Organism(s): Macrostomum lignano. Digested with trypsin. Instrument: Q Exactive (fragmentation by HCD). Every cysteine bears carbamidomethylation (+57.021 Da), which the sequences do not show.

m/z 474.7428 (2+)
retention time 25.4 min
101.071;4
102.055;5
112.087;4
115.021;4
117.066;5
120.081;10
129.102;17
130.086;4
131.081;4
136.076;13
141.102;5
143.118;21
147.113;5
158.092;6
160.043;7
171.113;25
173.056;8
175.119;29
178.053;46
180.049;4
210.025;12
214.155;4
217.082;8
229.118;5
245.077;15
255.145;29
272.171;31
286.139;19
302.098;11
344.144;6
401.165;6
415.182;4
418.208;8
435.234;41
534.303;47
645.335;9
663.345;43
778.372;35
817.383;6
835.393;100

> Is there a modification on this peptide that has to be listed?
No, none to report.

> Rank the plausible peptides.
- LGDEVYPR	high

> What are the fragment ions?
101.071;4 ?
102.055;5 immonium E
112.087;4 immonium R-NH3
115.021;4 ?
117.066;5 ?
120.081;10 ?
129.102;17 ?
130.086;4 ?
131.081;4 ?
136.076;13 immonium Y
141.102;5 ?
143.118;21 a2+
147.113;5 ?
158.092;6 y1-NH3+
160.043;7 ?
171.113;25 b2+
173.056;8 int GD
175.119;29 y1+
178.053;46 ?
180.049;4 ?
210.025;12 ?
214.155;4 ?
217.082;8 int DE-CO
229.118;5 int EV
245.077;15 int DE
255.145;29 y2-NH3+
272.171;31 y2+
286.139;19 b3+
302.098;11 int GDE
344.144;6 int DEV
401.165;6 int GDEV
415.182;4 b4+
418.208;8 ?
435.234;41 y3+
534.303;47 y4+
645.335;9 y5-H2O+
663.345;43 y5+
778.372;35 y6+
817.383;6 y7-H2O+
835.393;100 y7+

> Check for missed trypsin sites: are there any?
Zero missed sites.

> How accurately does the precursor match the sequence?
A theoretical m/z of 474.7429 puts the error at -0.2 ppm.